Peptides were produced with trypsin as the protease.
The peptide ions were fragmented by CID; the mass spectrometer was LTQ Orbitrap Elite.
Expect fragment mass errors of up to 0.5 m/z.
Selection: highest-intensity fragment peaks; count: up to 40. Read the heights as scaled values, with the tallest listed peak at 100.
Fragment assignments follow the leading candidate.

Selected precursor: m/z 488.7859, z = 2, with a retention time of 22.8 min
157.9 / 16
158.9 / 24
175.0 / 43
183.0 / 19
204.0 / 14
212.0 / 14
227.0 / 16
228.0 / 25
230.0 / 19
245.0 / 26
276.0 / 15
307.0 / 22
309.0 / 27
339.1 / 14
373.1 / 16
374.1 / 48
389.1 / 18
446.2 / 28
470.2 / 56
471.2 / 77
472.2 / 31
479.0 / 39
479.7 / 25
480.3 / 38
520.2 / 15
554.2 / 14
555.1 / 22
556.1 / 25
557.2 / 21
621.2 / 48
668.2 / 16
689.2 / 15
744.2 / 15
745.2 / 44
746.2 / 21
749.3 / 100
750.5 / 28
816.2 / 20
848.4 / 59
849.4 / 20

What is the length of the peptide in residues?
It has 8 residues.

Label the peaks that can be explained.
y1 +R 175.0
y2 +T 276.0
y3 +I 389.1
y4 +M 520.2
y5 +T 621.2
y6 +Q 749.3
y7 +V 848.4
b2 +KV 228.0
b3-NH3 339.1
precursor-H2O++ 479.7
y6 isotope 750.5
y7 isotope 849.4

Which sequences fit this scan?
KVQTMITR (firm, 99%)

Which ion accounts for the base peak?
The annotation at m/z 749.3 is y6, which stands for the last 6 residues (QTMITR), charge 1+.

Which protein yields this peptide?
Type I restriction enzyme EcoKI endonuclease subunit (hsdR, P08956), residues 773 to 780.

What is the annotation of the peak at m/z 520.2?
The identity of the m/z 520.2 peak is y4: the last 4 residues (MITR), charge 1+.